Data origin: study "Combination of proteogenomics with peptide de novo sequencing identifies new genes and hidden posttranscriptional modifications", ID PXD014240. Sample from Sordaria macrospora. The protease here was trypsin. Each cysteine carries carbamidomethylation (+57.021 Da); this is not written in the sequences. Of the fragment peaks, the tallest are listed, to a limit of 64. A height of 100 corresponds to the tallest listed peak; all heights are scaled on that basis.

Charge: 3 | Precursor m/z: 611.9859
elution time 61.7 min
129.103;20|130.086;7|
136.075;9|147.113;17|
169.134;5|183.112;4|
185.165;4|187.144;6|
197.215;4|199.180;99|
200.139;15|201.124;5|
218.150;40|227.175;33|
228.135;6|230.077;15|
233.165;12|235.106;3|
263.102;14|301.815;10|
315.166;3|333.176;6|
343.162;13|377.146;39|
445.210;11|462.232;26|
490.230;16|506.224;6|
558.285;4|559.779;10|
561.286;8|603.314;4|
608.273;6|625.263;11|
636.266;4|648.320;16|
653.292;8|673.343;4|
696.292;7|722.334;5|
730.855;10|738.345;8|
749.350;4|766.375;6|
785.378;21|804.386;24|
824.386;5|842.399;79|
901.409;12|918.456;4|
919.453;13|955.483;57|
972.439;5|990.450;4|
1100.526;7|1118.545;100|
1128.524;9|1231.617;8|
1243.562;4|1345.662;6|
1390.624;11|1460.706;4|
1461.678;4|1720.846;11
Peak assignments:
y1-H2O+: 129.103
y1-NH3+: 130.086
Y immonium: 136.075
y1+: 147.113
a2+: 199.180
y2-H2O+: 200.139
y2-NH3+: 201.124
y2+: 218.150
b2+: 227.175
internal-NI: 228.135
internal-DN: 230.077
internal-FD-CO: 235.106
internal-FD: 263.102
y3-H2O+: 315.166
y3+: 333.176
internal-DNI: 343.162
internal-FDN: 377.146
internal-LFDN: 490.230
internal-DNIY: 506.224
y10++: 559.779
y5+: 561.286
b5+: 603.314
y6+: 648.320
y12++: 673.343
y13-NH3++: 722.334
y13++: 730.855
y7+: 785.378
y14++: 804.386
y8-H2O+: 824.386
y8+: 842.399
y9+: 955.483
y10-H2O+: 1100.526
y10+: 1118.545
y11+: 1231.617
y12+: 1345.662
y13+: 1460.706
y15+: 1720.846
First choice: ILFDNIYIGHSVEDAK [firm, 99%]
Modifications: none | Mass error: +2.7 ppm | Explained intensity: 79% | Protein match: Calcium-binding protein cnx1 (SMACR_04852, A0A8S8ZU24) | Protein positions: 421-436 | Measured neutral mass: 1832.936 Da